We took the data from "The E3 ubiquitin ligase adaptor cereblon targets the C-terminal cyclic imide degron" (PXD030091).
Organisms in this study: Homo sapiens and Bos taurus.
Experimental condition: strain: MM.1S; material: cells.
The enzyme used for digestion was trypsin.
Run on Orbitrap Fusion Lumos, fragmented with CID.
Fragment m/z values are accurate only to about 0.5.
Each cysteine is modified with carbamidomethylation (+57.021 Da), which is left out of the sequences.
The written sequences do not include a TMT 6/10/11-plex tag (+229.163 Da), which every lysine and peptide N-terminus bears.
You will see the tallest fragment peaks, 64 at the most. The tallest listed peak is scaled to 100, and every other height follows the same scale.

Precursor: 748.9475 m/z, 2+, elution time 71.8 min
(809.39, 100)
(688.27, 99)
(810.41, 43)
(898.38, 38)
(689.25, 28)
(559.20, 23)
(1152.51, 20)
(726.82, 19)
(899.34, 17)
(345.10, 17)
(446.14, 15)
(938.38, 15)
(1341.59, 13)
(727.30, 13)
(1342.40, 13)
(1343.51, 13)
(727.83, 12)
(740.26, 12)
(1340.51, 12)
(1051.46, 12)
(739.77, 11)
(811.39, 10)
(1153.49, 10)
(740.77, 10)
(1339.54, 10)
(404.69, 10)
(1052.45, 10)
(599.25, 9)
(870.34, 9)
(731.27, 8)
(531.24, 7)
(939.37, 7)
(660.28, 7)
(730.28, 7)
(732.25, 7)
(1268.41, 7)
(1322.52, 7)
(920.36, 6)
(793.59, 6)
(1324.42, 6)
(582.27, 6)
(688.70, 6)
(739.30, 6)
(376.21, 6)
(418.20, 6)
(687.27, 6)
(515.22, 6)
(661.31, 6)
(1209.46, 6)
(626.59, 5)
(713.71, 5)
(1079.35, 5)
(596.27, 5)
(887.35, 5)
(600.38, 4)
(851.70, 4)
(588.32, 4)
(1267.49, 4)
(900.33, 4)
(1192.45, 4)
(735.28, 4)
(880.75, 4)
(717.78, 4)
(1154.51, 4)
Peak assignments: y(5) at 599.25; y(7) +PL at 809.39; y(8) +E at 938.38; y(9) +L at 1051.46; y(10) +T at 1152.51; b(1) +D at 345.10; b(2) +T at 446.14; b(3) +L at 559.20; b(4) +E at 688.27; b(6) +PL at 898.38; b(9) +PTI at 1209.46; b(10) +L at 1322.52; y(5)-NH3 at 582.27; y(8)-H2O at 920.36; a(2) at 418.20; a(3) at 531.24; a(4) at 660.28; prec-H2O 2+ at 739.77; y(5) isotope at 600.38; y(7) isotope at 810.41; b(6) isotope at 899.34; y(8) isotope at 939.37; y(9) isotope at 1052.45; y(10) isotope at 1153.49
Best hit: DTLEPLPTILR
Probability: 0.99
Elemental formula: C65[13C]4H118N15[15N]O20; Monoisotopic mass: 1495.8813 Da; Matched intensity: 61%; Cleavages seen: 7 of 10; Protein's organism: Homo sapiens; Observed mass: 1495.880 Da; Order taken from the database: P5-L6, P7-I9